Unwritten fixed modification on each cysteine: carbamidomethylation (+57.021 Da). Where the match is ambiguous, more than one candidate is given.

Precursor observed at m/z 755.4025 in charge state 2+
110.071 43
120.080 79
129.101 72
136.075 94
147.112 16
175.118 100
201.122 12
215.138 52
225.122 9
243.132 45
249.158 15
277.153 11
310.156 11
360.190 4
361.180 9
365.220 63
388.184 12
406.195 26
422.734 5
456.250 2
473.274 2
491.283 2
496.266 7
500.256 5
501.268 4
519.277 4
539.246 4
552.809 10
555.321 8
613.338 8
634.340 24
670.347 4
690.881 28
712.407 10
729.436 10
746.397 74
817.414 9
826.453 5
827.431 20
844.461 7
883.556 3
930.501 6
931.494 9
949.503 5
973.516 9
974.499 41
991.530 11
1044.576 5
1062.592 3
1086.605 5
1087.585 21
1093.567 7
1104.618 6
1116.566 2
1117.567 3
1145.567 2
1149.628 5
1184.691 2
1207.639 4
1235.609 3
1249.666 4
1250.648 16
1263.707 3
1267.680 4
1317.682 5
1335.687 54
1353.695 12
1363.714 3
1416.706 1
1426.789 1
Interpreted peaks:
m/z 175.118: y1
m/z 136.075: imm Y
m/z 120.080: imm F
m/z 746.397: prec-H2O^2
m/z 365.220: y6^2
m/z 1335.687: b11
m/z 215.138: a2
m/z 243.132: b2
m/z 974.499: y8-NH3
m/z 690.881: y11^2
m/z 406.195: b3
m/z 634.340: y10^2
m/z 1087.585: y9-NH3
m/z 827.431: y7-NH3
m/z 1250.648: y10-NH3
m/z 249.158: internal-LY-CO
m/z 388.184: b3-H2O
m/z 277.153: internal-LY
m/z 991.530: y8
m/z 552.809: y9^2
m/z 729.436: y6
m/z 712.407: y6-NH3
m/z 973.516: y8-H2O
m/z 225.122: b2-H2O
m/z 361.180: y3
m/z 613.338: y5-NH3
m/z 844.461: y7
m/z 496.266: y8^2
m/z 1104.618: y9
m/z 422.734: y7^2
m/z 1149.628: b9
m/z 1086.605: y9-H2O
m/z 500.256: y4-NH3
m/z 1317.682: b11-H2O
m/z 826.453: y7-H2O
m/z 519.277: b4
m/z 1267.680: y10
m/z 539.246: internal-YLFD
m/z 1249.666: y10-H2O
m/z 501.268: b4-H2O
m/z 491.283: a4
Top hit: ELYLFDVLRADR
How sure: almost certain, 99%
Formula: C69H108N18O20; Calculated mass: 1508.7987 Da; Precursor mass error: -5.5 ppm; Explained intensity: 78%; Backbone bonds with an ion: 8 of 11; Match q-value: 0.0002; Residues whose order the peaks leave open: V7-R9, A10-D11

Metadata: The sample was taken from Homo sapiens. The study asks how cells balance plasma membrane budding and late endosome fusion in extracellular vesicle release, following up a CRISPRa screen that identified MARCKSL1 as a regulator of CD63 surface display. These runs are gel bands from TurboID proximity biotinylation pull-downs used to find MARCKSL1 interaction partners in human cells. Cleaved with trypsin. The spectra were recorded with HCD fragmentation.